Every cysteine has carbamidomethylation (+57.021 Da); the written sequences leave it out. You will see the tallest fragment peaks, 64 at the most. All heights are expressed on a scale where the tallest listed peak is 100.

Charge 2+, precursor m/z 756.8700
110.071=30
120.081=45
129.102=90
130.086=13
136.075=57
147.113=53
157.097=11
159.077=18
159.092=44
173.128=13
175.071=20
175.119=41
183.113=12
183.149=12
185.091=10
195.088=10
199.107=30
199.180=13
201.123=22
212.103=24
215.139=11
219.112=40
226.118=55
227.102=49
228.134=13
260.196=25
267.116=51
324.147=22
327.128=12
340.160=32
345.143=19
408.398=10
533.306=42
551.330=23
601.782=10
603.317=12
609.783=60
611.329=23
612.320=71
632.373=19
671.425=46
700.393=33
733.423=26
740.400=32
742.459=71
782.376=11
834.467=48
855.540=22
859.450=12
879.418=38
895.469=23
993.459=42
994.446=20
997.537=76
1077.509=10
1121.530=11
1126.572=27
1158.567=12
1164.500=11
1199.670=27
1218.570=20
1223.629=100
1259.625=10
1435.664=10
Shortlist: {"SSNPEYTTVSWLK picked at isotope +1": 0.80, "SSN(deam)PEYTTVSWLK": 0.10}
From protein: B-cell receptor CD22 (CD22, P20273)
Organism: Homo sapiens
Neutral mass: 1511.725 Da (M+1 peak)
Fragment assignments (top candidate):
129.102,y1-H2O
130.086,y1-NH3
136.075,imm. Y
147.113,y1
159.092,imm. W
175.071,b2
260.196,y2
533.306,y4
603.317,y10-H2O++
612.320,y10++
632.373,y5
733.423,y6
834.467,y7
997.537,y8
1126.572,y9
1223.629,y10

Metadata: Sample species: Homo sapiens. The peptide ions were fragmented by HCD.